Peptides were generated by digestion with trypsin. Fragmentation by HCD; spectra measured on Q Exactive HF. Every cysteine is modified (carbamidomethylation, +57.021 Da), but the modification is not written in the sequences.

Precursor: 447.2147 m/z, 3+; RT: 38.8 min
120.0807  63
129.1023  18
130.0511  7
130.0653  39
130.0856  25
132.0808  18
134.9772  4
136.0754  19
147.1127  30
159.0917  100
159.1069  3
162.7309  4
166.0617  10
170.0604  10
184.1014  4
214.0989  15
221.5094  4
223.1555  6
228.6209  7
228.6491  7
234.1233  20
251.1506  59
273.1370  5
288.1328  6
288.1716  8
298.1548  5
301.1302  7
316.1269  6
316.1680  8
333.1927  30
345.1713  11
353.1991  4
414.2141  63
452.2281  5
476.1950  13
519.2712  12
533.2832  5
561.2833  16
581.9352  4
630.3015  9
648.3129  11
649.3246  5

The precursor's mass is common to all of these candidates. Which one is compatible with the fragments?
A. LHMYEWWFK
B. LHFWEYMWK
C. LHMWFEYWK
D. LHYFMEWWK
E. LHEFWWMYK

D, i.e. LHYFMEWWK. Tally of matched b and y ions: 2 for A, 3 for B, 3 for C, 7 for D and 2 for E.

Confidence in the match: 99%
Annotated peaks:
F immonium 120.0807
y1-H2O 129.1023
y1-NH3 130.0856
Y immonium 136.0754
y1 147.1127
W immonium 159.0917
a2 223.1555
b2 251.1506
int(HY-CO) 273.1370
int(EW-CO) 288.1328
int(HY) 301.1302
int(EW) 316.1269
y2-NH3 316.1680
y2 333.1927
b3 414.2141
y3 519.2712
b4 561.2833
y4-H2O 630.3015
y4 648.3129